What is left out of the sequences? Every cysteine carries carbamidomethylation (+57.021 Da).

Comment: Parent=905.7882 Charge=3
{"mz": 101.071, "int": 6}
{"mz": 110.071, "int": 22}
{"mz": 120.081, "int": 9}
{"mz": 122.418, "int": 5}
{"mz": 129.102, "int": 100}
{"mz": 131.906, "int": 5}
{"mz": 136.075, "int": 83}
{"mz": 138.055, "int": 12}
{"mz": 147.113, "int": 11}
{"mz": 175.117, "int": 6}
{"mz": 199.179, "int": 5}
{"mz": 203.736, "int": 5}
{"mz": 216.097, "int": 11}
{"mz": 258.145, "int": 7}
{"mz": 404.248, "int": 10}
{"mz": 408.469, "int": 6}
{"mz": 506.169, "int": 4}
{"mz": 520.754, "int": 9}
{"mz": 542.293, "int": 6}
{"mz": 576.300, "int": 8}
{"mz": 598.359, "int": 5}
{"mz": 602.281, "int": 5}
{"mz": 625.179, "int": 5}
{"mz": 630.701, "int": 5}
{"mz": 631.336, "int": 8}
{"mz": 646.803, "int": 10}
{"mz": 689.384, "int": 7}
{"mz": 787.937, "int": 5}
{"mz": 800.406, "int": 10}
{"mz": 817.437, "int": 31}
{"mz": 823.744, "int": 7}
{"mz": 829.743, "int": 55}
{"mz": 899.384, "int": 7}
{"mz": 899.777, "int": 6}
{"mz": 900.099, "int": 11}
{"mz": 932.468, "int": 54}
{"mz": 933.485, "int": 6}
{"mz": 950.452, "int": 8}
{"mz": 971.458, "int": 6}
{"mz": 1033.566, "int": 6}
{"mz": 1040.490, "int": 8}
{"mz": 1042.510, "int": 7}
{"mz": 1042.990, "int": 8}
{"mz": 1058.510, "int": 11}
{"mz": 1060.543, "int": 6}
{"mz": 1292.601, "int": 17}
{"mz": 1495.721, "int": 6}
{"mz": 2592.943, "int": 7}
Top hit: IDTRNELESYAYSLKN(deam)QIGDKEK (0.90)
Elemental formula: C117H187N31O43; Theoretical neutral mass: 2714.3399 Da; Precursor mass error: +1.1 ppm; Cleavages seen: 10 of 22; Protein: Endoplasmic reticulum chaperone BiP (HSPA5, P11021)
Assigned peaks: y1 (147.11) | y3 (404.25) | y5 (576.30) | y6 (689.38) | y7 (817.44) | y8 (932.47) | y9 (1060.54) | y21 3+ (829.74) | b9 (1058.51) | b11 (1292.60) | b11 2+ (646.80) | y1-H2O (129.10) | y2-H2O (258.15) | y7-NH3 (800.41) | b9-H2O (1040.49) | b9-H2O 2+ (520.75) | b10-H2O 2+ (602.28) | p-H2O 3+ (899.78) | p-NH3 3+ (900.10) | Imm-Q (101.07) | Imm-Y (136.08)

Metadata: The sample was taken from Homo sapiens. Sample details: material: ejaculated spermatozoa. Digestion protease: trypsin. Fragmented using HCD.